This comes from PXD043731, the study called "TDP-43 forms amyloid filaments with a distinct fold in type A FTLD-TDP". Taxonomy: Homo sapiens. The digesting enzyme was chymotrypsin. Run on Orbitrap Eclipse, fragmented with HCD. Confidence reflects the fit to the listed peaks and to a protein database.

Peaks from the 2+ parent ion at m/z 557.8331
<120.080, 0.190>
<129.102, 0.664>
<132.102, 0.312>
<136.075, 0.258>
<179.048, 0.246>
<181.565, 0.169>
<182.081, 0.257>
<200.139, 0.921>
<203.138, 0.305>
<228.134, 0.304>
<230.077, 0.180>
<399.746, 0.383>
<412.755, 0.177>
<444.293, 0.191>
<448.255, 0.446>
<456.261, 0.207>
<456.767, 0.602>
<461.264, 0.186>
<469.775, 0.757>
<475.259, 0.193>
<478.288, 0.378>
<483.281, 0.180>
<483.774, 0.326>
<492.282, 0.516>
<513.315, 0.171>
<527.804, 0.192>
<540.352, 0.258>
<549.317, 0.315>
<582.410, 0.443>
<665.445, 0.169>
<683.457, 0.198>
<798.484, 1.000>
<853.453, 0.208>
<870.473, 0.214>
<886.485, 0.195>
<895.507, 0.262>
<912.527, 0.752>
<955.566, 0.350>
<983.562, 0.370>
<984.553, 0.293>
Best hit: KRIALTDNAL
Confidence: 0.99
PTMs: none
Elemental formula: C48H87N15O15
Precursor error: +0.9 ppm
Share of listed intensity explained: 52%
Backbone bonds with an ion: 5 of 9
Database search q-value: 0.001
Protein: Large ribosomal subunit protein uL30 (RPL7, P18124)
Residues: 165-174
Taxon: Homo sapiens
Precursor neutral mass: 1113.652 Da
Termini: one end was not made by the enzyme
Stretches of unproven order: K1-L5
Peaks accounted for: 132.10 = y1; 203.14 = y2; 230.08 = internal-DN; 399.75 = b7^2+; 448.26 = b8-NH3^2+; 456.77 = b8^2+; 483.28 = b9-H2O^2+; 483.77 = b9-NH3^2+; 492.28 = b9^2+; 549.32 = prec-NH3^2+; 582.41 = b5; 665.45 = b6-H2O; 683.46 = b6; 798.48 = b7; 895.51 = b8-NH3; 912.53 = b8; 955.57 = a9; 983.56 = b9